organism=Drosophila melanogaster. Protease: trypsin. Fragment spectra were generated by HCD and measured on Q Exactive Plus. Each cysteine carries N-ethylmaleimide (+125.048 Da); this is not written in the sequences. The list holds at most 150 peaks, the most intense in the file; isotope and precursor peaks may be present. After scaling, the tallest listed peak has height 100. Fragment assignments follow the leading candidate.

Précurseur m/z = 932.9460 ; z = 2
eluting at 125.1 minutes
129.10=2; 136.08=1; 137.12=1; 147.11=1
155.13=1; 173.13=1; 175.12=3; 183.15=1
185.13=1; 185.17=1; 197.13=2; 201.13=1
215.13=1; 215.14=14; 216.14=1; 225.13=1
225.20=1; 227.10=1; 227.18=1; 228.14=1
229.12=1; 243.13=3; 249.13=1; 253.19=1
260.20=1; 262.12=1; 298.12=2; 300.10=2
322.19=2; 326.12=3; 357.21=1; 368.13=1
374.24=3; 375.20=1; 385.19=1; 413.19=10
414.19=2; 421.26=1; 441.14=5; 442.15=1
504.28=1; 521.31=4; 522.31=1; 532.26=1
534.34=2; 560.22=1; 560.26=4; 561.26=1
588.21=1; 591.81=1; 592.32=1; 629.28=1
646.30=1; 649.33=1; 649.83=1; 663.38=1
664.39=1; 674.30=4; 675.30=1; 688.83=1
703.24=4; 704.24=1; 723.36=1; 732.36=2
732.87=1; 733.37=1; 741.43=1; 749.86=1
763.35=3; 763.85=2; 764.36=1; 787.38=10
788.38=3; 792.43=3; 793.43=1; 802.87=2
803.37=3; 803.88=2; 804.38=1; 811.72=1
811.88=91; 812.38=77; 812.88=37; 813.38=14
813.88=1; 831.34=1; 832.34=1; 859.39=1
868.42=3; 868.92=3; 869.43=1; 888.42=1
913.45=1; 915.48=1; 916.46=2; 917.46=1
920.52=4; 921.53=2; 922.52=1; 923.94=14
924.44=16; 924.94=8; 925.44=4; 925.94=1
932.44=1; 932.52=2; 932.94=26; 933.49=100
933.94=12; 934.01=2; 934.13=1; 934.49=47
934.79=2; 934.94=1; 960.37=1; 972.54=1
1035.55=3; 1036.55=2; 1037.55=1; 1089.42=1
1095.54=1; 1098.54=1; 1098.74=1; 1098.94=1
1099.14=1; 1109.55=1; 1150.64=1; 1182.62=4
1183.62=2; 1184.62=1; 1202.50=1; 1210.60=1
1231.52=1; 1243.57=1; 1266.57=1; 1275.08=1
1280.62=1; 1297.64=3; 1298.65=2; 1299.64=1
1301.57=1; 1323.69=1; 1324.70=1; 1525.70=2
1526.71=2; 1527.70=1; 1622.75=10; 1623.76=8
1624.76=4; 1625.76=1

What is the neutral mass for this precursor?
A neutral mass of 1863.877 Da follows from (m/z − 1.00728) × 2.

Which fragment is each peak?
175.12 (y1); 322.19 (y2); 421.26 (y3); 534.34 (y4); 663.38 (y5); 792.43 (y6); 920.52 (y7); 1035.55 (y8); 1182.62 (y9); 591.81 (y9 2+); 1297.64 (y10); 649.33 (y10 2+); 1525.70 (y11); 763.35 (y11 2+); 1622.75 (y12); 811.88 (y12 2+); 868.42 (y13 2+); 243.13 (b2); 1202.50 (b9); 1280.62 (y10-NH3); 802.87 (y12-H2O 2+); 803.37 (y12-NH3 2+); 225.13 (b2-H2O); 215.14 (a2); 923.94 (p-H2O 2+); 932.94 (p 2+); 298.12 (int. PC-CO); 326.12 (int. PC); 441.14 (int. PCD); 588.21 (int. PCDF); 703.24 (int. PCDFD); 831.34 (int. PCDFDK); 216.14 (a2 M+1); 442.15 (int. PCD M+1); 592.32 (y9 2+ M+1); 649.83 (y10 2+ M+1); 664.39 (y5 M+1); 704.24 (int. PCDFD M+1); 763.85 (y11 2+ M+1); 764.36 (y11 2+ M+2); 793.43 (y6 M+1); 803.88 (y12-NH3 2+ M+1); 804.38 (y12-NH3 2+ M+2); 812.38 (y12 2+ M+1); 812.88 (y12 2+ M+2); 813.38 (y12 2+ M+3); 832.34 (int. PCDFDK M+1); 868.92 (y13 2+ M+1); 869.43 (y13 2+ M+2); 921.53 (y7 M+1); 922.52 (y7 M+2); 924.44 (p-H2O 2+ M+1); 924.94 (p-H2O 2+ M+2); 925.44 (p-H2O 2+ M+3); 1036.55 (y8 M+1); 1037.55 (y8 M+2); 1183.62 (y9 M+1); 1184.62 (y9 M+2); 1298.65 (y10 M+1); 1299.64 (y10 M+2); 1526.71 (y11 M+1); 1527.70 (y11 M+2); 1623.76 (y12 M+1); 1624.76 (y12 M+2); 1625.76 (y12 M+3)

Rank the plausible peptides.
EIPCDFDKEELVFR
Match probability: 0.99

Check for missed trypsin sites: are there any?
1 left uncut: after K8.

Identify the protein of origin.
LD21269p (Dmel\CG7182, Q9VSI1), residues 91 to 104.

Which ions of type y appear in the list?
y1, y2, y3, y4, y5, y6, y7, y8, y9, y10, y11, y12 and y13.